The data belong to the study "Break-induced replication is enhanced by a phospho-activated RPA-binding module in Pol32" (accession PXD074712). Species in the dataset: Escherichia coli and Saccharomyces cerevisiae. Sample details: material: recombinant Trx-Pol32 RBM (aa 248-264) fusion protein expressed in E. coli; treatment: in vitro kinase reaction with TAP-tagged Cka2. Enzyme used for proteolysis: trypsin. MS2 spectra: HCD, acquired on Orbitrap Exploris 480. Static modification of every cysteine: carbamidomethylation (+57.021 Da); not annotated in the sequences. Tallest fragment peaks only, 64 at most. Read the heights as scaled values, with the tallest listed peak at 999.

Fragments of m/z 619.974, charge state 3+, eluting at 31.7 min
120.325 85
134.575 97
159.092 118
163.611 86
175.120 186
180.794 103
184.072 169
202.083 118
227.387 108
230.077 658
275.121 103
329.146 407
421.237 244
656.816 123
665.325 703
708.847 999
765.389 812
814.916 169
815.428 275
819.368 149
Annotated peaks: 175.120 is y1 +R; 421.237 is y7^2+; 665.325 is y11^2+; 708.847 is y12^2+ +S; 765.389 is y13^2+ +I; 814.916 is y14^2+ +V; 230.077 is b2 +ND; 329.146 is b3 +V; 656.816 is y11-17^2+; 202.083 is a2
What it could be:
1. NDVISPEFDENGRPLR: 0.90
Mods: none; Molecular formula: C79H124N24O28; Theoretical neutral mass: 1856.9017 Da; Matched intensity: 77%; From protein: tRNA (guanine-N(7)-)-methyltransferase (trmB, P0A8I6); Organism: Escherichia coli